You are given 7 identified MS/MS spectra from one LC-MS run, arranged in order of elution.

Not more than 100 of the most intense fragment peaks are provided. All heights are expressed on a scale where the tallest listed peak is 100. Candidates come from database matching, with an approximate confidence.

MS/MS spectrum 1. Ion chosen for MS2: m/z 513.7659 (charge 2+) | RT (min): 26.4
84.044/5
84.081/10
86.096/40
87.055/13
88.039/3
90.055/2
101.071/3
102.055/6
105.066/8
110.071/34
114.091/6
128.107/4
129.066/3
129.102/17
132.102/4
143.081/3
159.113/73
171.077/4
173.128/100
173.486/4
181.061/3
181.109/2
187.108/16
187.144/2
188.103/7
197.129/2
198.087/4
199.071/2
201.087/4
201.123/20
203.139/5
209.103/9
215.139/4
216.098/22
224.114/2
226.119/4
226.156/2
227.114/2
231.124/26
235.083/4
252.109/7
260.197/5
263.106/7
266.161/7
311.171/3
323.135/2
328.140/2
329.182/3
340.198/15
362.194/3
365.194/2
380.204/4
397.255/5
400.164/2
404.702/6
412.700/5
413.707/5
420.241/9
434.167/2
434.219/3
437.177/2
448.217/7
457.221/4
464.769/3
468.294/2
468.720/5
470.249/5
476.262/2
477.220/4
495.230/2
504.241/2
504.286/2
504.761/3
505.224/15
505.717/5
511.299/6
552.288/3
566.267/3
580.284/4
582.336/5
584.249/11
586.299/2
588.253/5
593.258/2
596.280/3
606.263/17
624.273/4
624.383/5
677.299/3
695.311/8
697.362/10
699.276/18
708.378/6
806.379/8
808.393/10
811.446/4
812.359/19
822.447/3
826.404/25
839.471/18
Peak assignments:
132.102  y(1)
203.139  y(2)
340.198  y(3)
468.294  y(4)
582.336  y(5)
697.362  y(6)
826.404  y(7)
413.707  y(7)^2+
470.249  y(8)^2+
201.123  b(2)
412.700  b(7)^2+
448.217  b(8)^2+
114.091  y(1)-H2O
808.393  y(7)-H2O
404.702  y(7)-H2O^2+
806.379  b(7)-H2O
173.128  a(2)
504.761  p-H2O^2+
380.204  NKH internal
495.230  DNKH internal
84.044  E-H2O immonium
84.081  K-NH3 immonium
86.096  L/I immonium
87.055  N immonium
88.039  D immonium
102.055  E immonium
110.071  H immonium
Proposed sequence: SLEDNKHAL (99%)
Modified residues: none
Monoisotopic mass: 1025.5142 Da
Order taken from the database: none
Probably co-isolated: NTIDPSHPM[Oxidation] (2+), giving b(2) 216.098, y(2) 263.106, b(3) 329.182, y(3) 400.164, y(5) 584.249, y(6) 699.276, y(7) 812.359

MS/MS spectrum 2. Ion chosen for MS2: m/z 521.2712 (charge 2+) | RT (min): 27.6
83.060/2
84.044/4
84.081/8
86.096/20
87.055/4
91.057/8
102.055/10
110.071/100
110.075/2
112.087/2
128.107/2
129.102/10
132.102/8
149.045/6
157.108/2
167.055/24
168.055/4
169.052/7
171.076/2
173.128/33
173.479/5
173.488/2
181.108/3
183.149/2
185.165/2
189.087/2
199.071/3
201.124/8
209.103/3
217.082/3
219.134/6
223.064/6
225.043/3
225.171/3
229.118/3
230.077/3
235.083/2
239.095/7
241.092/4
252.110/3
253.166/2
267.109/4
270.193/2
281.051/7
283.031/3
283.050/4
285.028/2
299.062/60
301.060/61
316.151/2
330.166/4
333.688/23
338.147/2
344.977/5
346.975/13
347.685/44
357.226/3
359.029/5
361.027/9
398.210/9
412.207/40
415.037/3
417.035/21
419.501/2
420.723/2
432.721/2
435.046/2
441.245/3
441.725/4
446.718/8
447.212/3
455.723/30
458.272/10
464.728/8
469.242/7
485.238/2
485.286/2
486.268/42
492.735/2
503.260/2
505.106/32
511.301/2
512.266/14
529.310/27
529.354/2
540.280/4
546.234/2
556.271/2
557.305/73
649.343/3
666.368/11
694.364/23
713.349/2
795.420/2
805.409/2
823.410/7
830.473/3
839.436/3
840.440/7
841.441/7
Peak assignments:
132.102  y(1)
219.134  y(2)
485.238  y(4)
556.271  y(5)
270.193  b(2)
357.226  b(3)
486.268  b(4)
557.305  b(5)
694.364  b(6)
347.685  b(6)^2+
823.410  b(7)
412.207  b(7)^2+
455.723  b(8)^2+
201.124  y(2)-H2O
330.166  y(3)-H2O
253.166  b(2)-NH3
469.242  b(4)-NH3
540.280  b(5)-NH3
446.718  b(8)-H2O^2+
447.212  b(8)-NH3^2+
458.272  a(4)
529.310  a(5)
666.368  a(6)
512.266  p-H2O^2+
181.108  AH-CO internal
189.087  SE-CO internal
199.071  SE-H2O internal
209.103  AH internal
217.082  SE internal
267.109  HE internal
338.147  EAH internal
84.044  E-H2O immonium
86.096  L/I immonium
102.055  E immonium
110.071  H immonium
112.087  R-NH3 immonium
Proposed sequence: RLSEAHESL (99%)
Modified residues: none
Monoisotopic mass: 1040.5251 Da
Order taken from the database: R1-L2

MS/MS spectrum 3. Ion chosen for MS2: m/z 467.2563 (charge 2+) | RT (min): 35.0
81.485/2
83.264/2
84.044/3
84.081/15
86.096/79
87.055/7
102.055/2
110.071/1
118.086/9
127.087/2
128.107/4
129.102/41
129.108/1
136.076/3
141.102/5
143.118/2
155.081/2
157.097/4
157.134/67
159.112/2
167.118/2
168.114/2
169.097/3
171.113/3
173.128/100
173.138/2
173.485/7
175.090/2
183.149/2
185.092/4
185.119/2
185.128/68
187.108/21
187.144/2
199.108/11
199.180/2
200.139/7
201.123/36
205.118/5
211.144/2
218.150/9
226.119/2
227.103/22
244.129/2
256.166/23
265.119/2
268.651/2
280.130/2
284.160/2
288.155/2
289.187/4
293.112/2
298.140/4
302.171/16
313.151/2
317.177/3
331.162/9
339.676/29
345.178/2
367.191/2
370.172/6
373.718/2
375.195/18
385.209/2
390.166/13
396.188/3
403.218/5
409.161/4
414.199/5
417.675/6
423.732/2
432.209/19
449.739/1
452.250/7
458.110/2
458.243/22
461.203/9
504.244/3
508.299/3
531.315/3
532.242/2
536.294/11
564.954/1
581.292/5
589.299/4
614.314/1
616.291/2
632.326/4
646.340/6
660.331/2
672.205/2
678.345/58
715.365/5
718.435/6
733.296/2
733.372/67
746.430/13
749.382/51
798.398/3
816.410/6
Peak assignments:
218.150  y(2)
289.187  y(3)
452.250  y(4)
581.292  y(5)
678.345  y(6)
339.676  y(6)^2+
749.382  y(7)
375.195  y(7)^2+
185.128  b(2)
256.166  b(3)
200.139  y(2)-H2O
201.123  y(2)-NH3
660.331  y(6)-H2O
331.162  y(6)-NH3^2+
167.118  b(2)-H2O
157.134  a(2)
141.102  AP-CO internal
169.097  AP internal
199.108  PE-CO internal
227.103  PE internal
265.119  EY-CO internal
280.130  APE-H2O internal
293.112  EY internal
298.140  APE internal
390.166  PEY internal
461.203  APEY internal
589.299  PEYAK internal
84.044  E-H2O immonium
84.081  K-NH3 immonium
86.096  L/I immonium
102.055  E immonium
136.076  Y immonium
Proposed sequence: ALAPEYAKA (99%)
Modified residues: none
Monoisotopic mass: 932.4967 Da
Order taken from the database: A1-L2, K8-A9
Probably co-isolated: SLSDKTPSV (2+), giving y(1) 118.086, y(2) 205.118, b(3) 288.155, y(3) 302.171, y(4) 403.218, y(5) 531.315, b(6) 632.326, y(6) 646.340, y(7) 733.372, b(8) 816.410

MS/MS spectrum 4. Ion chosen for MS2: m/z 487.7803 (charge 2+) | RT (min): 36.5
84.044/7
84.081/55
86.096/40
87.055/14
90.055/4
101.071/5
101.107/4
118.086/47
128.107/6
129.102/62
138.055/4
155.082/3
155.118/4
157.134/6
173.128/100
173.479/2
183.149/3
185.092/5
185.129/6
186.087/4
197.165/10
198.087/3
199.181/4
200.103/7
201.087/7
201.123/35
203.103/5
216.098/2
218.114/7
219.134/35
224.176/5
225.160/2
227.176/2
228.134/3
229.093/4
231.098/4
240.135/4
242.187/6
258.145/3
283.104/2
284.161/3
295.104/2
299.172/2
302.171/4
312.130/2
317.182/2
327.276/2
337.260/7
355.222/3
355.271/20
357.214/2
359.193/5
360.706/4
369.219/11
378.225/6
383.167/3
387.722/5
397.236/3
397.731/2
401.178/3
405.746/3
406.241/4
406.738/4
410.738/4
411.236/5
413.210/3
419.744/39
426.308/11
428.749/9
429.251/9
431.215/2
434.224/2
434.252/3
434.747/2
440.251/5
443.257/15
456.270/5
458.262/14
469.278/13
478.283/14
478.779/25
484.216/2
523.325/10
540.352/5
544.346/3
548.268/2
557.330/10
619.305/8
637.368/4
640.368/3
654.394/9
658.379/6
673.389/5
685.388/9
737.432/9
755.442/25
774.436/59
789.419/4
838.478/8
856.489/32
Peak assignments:
90.055  y(1)
218.114  y(2)
317.182  y(3)
544.346  y(5)
673.389  y(6)
774.436  y(7)
387.722  y(7)^2+
201.123  b(2)
302.171  b(3)
431.215  b(4)
658.379  b(6)
443.257  b(8)^2+
200.103  y(2)-H2O
201.087  y(2)-NH3
299.172  y(3)-H2O
284.161  b(3)-H2O
640.368  b(6)-H2O
434.252  b(8)-H2O^2+
434.747  b(8)-NH3^2+
173.128  a(2)
478.779  p-H2O^2+
357.214  EKV internal
359.193  TEK internal
458.262  TEKV internal
84.044  E-H2O immonium
84.081  K-NH3 immonium
86.096  L/I immonium
101.071  Q immonium
101.107  K immonium
Proposed sequence: SITEKVVQA (99%)
Modified residues: none
Monoisotopic mass: 973.5444 Da
Order taken from the database: S1-I2, K5-V6
Probably co-isolated: KLIANNTTV (2+), giving y(1) 118.086, y(2) 219.134, b(2) 242.187, b(3) 355.271, b(4) 426.308, y(4) 434.224, b(5) 540.352, y(5) 548.268, y(6) 619.305, b(6) 654.394, b(7) 755.442, b(8) 856.489

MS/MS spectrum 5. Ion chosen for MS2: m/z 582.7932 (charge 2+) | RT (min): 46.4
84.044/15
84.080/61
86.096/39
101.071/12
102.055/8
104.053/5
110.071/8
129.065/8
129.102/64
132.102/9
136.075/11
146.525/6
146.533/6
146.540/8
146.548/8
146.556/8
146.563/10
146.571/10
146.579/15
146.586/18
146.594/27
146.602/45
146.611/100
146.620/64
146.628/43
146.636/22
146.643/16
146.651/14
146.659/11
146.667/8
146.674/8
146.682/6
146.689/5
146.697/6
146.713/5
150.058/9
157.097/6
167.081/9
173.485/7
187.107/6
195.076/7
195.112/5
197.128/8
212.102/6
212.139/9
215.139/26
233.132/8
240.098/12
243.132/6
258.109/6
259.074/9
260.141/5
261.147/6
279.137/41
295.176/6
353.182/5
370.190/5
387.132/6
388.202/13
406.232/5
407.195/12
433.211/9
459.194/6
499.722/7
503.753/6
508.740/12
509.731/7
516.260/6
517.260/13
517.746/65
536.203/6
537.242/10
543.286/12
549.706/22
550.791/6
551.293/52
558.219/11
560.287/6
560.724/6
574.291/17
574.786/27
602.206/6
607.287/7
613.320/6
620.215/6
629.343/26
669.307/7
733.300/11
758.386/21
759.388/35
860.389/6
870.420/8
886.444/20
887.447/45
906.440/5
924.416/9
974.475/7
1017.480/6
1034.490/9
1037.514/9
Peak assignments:
132.102  y(1)
279.137  y(2)
407.195  y(3)
260.141  b(2)
388.202  b(3)
516.260  b(4)
629.343  b(5)
758.386  b(6)
886.444  b(7)
215.139  y(2)-CH4SO
370.190  b(3)-H2O
550.791  p-CH4SO^2+
84.044  E-H2O immonium
84.080  K-NH3 immonium
86.096  L/I immonium
101.071  Q immonium
102.055  E immonium
104.053  M immonium
Proposed sequence: KMQQLEQM[Oxidation]L (90%)
Modified residues: oxidation on M8
Monoisotopic mass: 1163.5679 Da
Order taken from the database: K1-M2

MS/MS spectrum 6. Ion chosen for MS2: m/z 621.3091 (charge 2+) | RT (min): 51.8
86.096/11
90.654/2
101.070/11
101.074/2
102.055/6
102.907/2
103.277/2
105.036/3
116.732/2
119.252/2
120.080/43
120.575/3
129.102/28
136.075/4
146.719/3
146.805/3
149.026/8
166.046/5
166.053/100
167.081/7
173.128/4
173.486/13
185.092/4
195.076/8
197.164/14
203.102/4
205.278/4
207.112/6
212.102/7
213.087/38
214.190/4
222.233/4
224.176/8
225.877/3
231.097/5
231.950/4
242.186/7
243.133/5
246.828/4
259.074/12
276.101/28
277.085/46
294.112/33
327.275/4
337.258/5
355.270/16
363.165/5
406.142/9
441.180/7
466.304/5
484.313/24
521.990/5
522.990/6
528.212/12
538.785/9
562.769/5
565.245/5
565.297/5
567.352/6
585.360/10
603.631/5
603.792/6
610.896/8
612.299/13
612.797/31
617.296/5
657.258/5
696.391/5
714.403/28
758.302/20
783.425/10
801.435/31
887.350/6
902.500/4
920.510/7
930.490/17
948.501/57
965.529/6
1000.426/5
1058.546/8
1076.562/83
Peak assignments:
166.053  y(1)
294.112  y(2)
441.180  y(3)
528.212  y(4)
657.258  y(5)
758.302  y(6)
887.350  y(7)
1000.426  y(8)
242.186  b(2)
355.270  b(3)
484.313  b(4)
585.360  b(5)
714.403  b(6)
801.435  b(7)
948.501  b(8)
1076.562  b(9)
538.785  b(9)^2+
276.101  y(2)-H2O
277.085  y(2)-NH3
224.176  b(2)-H2O
337.258  b(3)-H2O
466.304  b(4)-H2O
567.352  b(5)-H2O
696.391  b(6)-H2O
783.425  b(7)-H2O
930.490  b(8)-H2O
1058.546  b(9)-H2O
214.190  a(2)
327.275  a(3)
920.510  a(8)
612.299  p-H2O^2+
612.797  p-NH3^2+
203.102  ET-CO internal
213.087  ET-H2O internal
231.097  ET internal
243.133  LE internal
363.165  SFQ internal
86.096  L/I immonium
101.070  Q immonium
102.055  E immonium
120.080  F immonium
Proposed sequence: KLLETESFQM[Oxidation] (99%)
Modified residues: oxidation on M10
Monoisotopic mass: 1240.6009 Da
Order taken from the database: K1-L2

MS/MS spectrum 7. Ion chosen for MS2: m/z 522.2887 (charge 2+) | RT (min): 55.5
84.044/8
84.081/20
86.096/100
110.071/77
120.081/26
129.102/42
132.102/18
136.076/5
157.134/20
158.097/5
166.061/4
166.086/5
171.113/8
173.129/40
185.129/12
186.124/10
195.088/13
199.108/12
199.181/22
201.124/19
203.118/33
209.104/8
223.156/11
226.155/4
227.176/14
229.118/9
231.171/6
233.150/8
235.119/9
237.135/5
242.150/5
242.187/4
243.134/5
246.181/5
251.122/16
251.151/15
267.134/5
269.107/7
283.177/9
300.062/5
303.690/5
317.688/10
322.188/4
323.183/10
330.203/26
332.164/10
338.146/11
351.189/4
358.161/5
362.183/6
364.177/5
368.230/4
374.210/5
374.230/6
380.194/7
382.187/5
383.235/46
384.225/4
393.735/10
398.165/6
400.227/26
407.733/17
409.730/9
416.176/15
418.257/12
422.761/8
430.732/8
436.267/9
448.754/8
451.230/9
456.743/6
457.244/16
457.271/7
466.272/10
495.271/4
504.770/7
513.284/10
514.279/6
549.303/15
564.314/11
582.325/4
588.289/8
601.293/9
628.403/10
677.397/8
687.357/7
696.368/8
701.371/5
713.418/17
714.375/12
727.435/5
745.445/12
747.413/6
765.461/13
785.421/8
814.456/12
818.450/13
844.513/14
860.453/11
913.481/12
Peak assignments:
132.102  y(1)
233.150  y(2)
330.203  y(3)
628.403  y(6)
765.461  y(7)
383.235  y(7)^2+
448.754  y(8)^2+
416.176  b(3)
601.293  b(5)
714.375  b(6)
456.743  b(8)^2+
374.230  y(7)-H2O^2+
398.165  b(3)-H2O
696.368  b(6)-H2O
251.122  a(2)
513.284  p-H2O^2+
323.183  HGK internal
436.267  HGKI internal
84.081  K-NH3 immonium
86.096  L/I immonium
110.071  H immonium
120.081  F immonium
Proposed sequence: FMHGKIPTL (99%)
Modified residues: none
Monoisotopic mass: 1042.5634 Da
Order taken from the database: G4-K5
Probably co-isolated: ILAHEIHVL (2+), giving b(2) 227.176, y(2) 231.171, y(3) 368.230, b(5) 564.314, b(6) 677.397, y(6) 747.413, b(7) 814.456, y(7) 818.450

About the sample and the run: Taxonomy: Homo sapiens. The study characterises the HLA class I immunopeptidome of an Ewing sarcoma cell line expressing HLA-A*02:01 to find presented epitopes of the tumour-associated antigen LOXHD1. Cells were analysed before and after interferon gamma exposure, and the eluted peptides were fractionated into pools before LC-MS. The sample: run type: fraction series; strain: SK-N-MC expressing HLA-A*02:01; material: cells; health: Ewing sarcoma; treatment: interferon gamma; dose: 100 IU/mL; time: 24 h; extract: HLA class I peptides (bb7.2 immunoprecipitation); fraction: 2. Note that the peptides were measured with no protease digestion. Fragmentation: HCD; instrument: Orbitrap Fusion.